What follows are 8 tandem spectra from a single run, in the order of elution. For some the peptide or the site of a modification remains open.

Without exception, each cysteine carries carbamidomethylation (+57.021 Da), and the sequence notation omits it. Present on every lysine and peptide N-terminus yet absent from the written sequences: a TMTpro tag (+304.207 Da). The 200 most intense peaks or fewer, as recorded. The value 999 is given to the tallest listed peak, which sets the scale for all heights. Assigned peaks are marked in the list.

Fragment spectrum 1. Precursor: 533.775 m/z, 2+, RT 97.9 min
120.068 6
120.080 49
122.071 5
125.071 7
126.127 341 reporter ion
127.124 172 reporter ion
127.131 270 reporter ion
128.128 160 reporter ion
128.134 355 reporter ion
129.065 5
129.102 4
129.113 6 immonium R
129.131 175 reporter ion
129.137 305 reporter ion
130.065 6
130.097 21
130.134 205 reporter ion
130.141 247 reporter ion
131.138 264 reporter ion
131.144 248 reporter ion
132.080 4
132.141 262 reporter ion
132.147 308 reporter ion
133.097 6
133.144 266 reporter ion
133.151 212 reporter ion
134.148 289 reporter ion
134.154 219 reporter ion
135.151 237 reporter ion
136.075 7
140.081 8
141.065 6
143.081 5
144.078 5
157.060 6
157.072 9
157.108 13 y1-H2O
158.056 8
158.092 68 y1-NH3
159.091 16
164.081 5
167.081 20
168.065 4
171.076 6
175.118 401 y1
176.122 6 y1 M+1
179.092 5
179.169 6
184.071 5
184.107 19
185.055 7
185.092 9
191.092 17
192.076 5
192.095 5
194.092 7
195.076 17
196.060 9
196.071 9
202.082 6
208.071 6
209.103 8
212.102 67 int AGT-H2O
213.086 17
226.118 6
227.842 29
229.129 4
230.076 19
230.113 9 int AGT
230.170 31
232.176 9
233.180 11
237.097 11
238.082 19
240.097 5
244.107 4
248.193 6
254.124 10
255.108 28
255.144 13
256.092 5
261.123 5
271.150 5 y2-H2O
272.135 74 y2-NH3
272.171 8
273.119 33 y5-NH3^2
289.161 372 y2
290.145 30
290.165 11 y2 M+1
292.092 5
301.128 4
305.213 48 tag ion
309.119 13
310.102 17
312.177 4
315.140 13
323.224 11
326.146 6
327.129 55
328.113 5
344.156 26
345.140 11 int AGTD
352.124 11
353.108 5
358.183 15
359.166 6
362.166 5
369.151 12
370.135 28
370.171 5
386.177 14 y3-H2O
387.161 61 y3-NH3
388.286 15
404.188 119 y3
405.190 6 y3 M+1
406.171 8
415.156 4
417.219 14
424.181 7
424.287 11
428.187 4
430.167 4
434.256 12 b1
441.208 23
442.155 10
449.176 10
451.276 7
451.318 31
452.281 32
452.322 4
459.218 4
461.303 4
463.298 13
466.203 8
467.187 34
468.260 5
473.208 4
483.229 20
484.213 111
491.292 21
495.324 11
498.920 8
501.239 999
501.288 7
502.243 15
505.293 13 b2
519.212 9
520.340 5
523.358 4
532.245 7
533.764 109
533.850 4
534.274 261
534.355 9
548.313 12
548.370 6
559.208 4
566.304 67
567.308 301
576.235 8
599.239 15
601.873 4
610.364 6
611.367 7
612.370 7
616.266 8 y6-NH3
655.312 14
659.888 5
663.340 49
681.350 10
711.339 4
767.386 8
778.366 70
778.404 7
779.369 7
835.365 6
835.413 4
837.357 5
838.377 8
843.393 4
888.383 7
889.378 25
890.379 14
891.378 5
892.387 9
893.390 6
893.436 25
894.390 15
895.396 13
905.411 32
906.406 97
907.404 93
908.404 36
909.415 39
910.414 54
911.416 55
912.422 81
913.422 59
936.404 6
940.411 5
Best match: EAGTDNR
ID confidence: 55%

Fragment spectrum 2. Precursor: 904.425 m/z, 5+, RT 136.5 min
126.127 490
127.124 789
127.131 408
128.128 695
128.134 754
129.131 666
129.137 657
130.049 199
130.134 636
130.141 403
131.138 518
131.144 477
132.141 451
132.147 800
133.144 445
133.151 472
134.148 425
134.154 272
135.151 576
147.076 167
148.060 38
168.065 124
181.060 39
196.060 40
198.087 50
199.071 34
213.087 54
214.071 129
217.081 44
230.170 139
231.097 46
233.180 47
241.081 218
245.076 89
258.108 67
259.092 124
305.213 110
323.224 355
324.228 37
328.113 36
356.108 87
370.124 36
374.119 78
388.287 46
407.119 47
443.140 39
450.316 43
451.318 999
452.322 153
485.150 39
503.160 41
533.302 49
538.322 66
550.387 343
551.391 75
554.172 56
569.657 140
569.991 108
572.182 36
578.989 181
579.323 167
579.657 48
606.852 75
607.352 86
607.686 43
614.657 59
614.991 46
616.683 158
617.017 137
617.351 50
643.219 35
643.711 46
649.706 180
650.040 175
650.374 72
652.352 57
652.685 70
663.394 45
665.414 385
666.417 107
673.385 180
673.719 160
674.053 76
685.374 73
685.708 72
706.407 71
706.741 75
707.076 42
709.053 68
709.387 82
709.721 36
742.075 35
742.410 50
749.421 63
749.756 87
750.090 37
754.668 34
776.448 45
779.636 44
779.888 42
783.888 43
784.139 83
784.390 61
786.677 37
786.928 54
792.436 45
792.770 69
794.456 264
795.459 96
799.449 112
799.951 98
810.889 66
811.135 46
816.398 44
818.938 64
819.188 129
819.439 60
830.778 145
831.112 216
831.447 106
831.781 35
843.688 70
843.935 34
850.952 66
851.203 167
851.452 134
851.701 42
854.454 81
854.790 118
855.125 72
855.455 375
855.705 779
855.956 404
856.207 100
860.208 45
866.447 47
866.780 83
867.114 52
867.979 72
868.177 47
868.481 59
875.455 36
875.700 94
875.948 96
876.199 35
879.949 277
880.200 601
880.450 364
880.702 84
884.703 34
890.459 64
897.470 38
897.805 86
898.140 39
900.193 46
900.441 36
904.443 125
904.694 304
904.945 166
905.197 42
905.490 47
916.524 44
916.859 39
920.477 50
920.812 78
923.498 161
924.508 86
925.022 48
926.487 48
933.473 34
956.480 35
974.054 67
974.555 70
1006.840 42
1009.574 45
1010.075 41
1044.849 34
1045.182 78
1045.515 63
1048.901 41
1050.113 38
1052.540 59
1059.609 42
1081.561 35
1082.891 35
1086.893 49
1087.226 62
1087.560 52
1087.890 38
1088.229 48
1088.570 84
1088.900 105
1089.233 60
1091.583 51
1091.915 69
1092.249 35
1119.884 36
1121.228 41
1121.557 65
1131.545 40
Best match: unassigned

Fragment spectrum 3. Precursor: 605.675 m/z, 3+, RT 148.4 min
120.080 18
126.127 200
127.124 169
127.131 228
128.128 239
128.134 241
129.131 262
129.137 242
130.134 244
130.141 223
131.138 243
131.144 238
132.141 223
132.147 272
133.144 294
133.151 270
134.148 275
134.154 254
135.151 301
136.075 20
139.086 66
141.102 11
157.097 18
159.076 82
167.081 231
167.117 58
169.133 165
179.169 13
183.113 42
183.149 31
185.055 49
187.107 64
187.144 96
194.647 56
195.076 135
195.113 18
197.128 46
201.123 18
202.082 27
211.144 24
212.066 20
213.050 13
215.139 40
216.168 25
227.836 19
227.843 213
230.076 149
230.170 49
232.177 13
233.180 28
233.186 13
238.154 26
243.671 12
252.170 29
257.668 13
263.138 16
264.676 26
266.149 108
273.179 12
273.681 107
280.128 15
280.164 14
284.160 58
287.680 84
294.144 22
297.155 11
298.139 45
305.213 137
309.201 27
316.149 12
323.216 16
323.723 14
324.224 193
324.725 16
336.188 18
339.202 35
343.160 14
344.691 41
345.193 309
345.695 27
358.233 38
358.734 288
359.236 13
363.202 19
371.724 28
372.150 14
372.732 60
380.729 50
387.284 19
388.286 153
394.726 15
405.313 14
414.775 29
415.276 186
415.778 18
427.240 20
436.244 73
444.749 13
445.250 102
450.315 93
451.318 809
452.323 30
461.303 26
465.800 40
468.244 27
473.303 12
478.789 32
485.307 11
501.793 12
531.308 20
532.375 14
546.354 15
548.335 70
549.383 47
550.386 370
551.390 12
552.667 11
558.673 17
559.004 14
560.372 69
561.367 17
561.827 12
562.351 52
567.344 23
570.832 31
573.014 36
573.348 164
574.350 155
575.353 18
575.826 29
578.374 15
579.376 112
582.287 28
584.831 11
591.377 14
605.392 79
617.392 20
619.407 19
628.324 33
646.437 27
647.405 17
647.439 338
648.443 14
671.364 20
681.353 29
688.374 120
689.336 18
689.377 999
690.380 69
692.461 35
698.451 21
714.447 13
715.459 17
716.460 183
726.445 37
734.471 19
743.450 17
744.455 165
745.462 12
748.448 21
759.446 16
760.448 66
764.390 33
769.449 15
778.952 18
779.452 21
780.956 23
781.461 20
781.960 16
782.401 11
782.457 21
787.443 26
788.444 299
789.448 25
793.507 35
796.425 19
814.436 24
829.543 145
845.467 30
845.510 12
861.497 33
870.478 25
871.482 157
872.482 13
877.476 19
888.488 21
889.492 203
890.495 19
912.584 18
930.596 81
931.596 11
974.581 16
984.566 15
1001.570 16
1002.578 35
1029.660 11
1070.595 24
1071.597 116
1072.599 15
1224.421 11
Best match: no reliable match

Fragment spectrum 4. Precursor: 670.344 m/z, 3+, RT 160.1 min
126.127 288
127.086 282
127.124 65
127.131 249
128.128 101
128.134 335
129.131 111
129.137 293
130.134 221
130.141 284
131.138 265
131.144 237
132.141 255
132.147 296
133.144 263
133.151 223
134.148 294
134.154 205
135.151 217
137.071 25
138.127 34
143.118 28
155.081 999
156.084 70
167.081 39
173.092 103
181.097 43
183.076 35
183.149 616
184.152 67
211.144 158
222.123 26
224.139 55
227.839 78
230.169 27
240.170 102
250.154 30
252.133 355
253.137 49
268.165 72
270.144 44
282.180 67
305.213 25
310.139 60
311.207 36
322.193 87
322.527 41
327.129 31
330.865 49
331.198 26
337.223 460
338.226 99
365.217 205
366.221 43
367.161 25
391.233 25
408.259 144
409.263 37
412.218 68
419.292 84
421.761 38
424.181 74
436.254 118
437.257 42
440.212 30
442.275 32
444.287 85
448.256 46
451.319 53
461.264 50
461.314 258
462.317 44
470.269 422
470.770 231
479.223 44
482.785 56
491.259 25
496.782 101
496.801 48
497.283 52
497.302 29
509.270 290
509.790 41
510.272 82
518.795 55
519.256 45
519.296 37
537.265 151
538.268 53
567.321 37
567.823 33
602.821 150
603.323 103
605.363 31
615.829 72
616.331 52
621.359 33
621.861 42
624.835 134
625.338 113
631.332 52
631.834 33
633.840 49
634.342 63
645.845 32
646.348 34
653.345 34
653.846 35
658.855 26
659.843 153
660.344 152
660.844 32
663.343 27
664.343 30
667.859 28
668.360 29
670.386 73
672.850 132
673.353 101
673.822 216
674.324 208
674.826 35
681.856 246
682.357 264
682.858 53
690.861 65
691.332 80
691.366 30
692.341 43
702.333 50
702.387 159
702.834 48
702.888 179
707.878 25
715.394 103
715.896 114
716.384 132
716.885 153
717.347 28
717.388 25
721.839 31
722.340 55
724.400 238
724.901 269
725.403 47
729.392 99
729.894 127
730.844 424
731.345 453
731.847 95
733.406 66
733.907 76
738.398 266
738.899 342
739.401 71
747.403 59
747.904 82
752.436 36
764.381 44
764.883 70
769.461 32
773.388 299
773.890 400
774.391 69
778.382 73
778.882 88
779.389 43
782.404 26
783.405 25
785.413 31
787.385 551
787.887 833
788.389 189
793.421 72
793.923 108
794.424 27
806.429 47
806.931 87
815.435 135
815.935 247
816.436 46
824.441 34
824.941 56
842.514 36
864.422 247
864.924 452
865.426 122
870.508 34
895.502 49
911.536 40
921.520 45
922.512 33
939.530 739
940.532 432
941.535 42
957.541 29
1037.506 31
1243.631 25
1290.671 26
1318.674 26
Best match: no reliable match

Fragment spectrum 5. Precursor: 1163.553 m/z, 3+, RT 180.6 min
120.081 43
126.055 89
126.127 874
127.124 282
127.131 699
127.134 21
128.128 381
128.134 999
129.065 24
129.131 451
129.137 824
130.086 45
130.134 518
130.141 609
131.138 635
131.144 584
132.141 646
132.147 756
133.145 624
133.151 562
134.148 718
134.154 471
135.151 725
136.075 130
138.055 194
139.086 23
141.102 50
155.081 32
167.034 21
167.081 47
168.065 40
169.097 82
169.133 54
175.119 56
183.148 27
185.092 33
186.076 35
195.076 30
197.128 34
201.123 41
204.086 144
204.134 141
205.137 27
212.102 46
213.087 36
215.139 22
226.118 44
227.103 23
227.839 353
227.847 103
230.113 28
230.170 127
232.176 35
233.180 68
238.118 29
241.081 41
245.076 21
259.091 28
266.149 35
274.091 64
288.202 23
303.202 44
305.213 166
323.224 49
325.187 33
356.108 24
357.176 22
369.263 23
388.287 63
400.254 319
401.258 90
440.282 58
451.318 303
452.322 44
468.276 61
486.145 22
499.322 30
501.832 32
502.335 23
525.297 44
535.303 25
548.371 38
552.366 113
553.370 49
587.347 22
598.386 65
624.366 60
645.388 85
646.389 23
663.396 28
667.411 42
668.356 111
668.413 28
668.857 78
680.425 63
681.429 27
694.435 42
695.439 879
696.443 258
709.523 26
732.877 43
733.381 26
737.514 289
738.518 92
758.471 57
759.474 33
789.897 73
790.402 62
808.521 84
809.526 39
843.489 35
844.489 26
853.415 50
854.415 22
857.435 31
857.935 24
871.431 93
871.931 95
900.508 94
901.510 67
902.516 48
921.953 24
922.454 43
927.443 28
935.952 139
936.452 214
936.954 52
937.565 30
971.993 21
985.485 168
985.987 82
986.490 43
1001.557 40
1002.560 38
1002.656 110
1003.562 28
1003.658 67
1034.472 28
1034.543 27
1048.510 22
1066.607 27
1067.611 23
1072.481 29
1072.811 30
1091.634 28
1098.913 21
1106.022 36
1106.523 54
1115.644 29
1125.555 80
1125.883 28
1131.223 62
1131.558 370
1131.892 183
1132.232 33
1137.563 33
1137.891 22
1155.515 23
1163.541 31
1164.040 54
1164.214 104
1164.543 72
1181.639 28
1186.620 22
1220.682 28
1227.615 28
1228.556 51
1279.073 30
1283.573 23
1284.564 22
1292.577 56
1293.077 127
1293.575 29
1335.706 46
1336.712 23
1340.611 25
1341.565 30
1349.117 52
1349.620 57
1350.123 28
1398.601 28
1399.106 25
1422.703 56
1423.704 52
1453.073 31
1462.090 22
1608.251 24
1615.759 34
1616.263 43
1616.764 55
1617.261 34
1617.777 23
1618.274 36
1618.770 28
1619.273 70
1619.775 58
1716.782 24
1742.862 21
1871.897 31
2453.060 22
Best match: unassigned

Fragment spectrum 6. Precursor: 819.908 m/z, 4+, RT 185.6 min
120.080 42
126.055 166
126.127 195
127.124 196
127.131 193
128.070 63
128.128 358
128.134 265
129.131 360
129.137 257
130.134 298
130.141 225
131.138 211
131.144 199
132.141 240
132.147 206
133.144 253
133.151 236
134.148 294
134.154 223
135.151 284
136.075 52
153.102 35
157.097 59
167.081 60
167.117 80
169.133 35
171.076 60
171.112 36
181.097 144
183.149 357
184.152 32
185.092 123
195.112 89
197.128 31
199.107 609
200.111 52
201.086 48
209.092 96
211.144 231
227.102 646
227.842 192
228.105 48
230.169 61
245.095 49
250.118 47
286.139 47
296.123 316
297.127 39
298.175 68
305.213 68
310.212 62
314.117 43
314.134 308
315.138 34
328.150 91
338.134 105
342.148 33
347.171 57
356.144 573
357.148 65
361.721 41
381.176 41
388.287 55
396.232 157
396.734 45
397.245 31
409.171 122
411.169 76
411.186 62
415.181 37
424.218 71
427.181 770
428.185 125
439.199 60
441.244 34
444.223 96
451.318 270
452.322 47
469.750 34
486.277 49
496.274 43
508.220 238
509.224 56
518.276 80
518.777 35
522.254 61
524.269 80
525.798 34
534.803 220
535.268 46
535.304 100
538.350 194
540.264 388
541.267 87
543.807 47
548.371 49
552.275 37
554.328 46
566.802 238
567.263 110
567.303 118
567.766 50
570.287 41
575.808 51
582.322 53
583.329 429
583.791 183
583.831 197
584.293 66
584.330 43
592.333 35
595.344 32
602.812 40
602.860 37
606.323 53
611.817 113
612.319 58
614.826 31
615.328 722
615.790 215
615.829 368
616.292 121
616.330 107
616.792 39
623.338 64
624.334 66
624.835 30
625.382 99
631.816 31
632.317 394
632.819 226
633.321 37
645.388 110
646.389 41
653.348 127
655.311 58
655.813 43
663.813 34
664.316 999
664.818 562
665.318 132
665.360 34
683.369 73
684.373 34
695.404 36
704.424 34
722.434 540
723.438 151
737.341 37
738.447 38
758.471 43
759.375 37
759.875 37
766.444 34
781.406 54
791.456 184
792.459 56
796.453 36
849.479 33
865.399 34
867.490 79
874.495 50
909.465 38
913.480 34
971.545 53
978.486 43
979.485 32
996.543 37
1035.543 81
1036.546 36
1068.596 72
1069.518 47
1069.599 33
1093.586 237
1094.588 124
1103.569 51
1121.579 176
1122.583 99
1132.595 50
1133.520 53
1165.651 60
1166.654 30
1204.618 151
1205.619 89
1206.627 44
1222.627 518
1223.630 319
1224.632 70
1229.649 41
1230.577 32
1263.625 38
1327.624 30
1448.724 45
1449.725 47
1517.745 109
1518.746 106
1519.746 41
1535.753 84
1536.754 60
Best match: unassigned

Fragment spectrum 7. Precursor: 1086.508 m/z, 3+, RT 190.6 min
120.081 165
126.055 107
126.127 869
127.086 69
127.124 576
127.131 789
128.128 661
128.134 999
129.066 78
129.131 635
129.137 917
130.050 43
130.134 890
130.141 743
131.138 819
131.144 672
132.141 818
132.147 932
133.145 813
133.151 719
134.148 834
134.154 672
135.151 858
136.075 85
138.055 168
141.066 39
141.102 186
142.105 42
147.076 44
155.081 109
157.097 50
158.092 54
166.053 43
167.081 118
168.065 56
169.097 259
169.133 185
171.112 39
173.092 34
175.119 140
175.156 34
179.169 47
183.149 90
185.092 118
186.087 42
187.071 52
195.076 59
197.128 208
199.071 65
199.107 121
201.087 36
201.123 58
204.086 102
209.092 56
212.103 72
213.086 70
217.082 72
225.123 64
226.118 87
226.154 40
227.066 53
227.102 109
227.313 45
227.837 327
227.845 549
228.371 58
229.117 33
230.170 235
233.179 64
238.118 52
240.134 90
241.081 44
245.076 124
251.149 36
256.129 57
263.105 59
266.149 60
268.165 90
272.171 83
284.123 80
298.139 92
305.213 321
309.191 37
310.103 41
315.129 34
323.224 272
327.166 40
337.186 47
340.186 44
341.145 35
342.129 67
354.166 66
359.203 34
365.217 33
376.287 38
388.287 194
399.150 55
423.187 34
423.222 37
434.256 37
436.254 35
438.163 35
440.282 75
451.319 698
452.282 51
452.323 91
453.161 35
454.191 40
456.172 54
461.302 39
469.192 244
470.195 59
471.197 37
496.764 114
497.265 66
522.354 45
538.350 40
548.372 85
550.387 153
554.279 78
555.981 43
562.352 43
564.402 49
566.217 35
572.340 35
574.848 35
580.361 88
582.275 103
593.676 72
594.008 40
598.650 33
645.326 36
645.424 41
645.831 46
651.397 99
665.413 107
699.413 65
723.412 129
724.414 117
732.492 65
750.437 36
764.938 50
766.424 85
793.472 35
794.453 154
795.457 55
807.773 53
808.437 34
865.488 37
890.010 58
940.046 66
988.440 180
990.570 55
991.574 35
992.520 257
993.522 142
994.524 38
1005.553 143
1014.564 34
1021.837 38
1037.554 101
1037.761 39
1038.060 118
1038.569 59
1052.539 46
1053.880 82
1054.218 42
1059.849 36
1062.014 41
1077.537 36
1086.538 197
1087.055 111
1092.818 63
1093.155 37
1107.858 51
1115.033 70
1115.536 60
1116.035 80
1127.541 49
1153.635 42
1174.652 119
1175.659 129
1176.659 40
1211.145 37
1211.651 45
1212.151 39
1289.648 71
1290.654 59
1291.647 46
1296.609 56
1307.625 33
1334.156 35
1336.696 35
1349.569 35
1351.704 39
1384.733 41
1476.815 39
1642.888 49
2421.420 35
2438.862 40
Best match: not identified

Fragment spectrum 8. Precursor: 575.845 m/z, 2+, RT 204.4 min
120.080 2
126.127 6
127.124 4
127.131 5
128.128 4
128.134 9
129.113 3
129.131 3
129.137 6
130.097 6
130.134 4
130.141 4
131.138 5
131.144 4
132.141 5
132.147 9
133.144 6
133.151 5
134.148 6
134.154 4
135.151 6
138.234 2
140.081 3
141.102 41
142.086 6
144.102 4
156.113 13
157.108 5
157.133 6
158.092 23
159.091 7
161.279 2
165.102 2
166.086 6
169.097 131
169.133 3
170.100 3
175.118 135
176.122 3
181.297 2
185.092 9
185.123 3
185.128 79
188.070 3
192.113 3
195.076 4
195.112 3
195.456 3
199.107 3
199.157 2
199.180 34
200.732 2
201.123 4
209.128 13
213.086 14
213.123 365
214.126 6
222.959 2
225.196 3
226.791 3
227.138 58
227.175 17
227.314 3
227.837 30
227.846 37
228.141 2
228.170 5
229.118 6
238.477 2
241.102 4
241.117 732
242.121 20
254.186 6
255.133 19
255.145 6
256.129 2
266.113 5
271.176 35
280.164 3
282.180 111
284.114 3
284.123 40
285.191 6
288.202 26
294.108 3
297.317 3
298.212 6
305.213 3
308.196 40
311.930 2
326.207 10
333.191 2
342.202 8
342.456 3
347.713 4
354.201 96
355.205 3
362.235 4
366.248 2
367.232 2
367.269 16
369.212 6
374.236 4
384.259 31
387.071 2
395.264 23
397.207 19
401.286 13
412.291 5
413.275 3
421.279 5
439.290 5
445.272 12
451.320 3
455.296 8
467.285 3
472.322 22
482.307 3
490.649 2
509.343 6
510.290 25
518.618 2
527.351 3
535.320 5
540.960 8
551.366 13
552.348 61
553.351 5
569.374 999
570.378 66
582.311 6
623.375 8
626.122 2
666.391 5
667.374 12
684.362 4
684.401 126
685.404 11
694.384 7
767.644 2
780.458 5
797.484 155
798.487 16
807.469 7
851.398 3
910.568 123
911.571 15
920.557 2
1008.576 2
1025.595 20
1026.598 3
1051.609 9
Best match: no peptide assigned

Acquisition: The biological material was derived from Homo sapiens. The protease used was trypsin. Spectra were acquired by HCD fragmentation.